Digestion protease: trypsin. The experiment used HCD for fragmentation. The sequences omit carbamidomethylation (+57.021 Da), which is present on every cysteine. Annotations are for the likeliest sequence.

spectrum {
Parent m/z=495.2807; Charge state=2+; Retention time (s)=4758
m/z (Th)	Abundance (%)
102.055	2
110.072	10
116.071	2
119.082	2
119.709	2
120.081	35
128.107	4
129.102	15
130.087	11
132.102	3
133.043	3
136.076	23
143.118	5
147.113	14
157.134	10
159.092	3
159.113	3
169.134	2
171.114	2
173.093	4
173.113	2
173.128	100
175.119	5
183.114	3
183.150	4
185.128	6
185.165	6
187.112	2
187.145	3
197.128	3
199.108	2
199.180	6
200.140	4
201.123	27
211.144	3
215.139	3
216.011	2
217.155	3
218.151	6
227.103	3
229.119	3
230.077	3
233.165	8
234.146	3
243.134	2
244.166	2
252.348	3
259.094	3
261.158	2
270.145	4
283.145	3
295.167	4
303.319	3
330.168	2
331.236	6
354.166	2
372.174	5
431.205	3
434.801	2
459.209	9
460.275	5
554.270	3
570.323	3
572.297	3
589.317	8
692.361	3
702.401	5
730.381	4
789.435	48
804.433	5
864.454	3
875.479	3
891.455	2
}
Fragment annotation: 147.113 [y1 +K] | 218.151 [y2 +A] | 331.236 [y3 +L] | 460.275 [y4 +E] | 589.317 [y5 +E] | 295.167 [y5++] | 702.401 [y6 +L] | 789.435 [y7 +S] | 201.123 [b2 +SI] | 129.102 [y1-H2O] | 130.087 [y1-NH3] | 200.140 [y2-H2O] | 572.297 [y5-NH3] | 183.114 [b2-H2O] | 270.145 [b3-H2O] | 173.128 [a2] | 157.134 [int. LA-CO] | 185.128 [int. LA] | 215.139 [int. LE-CO] | 243.134 [int. LE] | 259.094 [int. EE] | 330.168 [int. SLE] | 354.166 [int. LEE-H2O] | 372.174 [int. LEE] | 459.209 [int. SLEE] | 102.055 [imm E]
Proposed peptide: SISLEELAK
How sure: 0.99
Monoisotopic mass: 988.5441 Da; Error: +2.8 ppm; Backbone bonds with an ion: 7 of 8; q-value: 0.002; Order taken from the database: S1-I2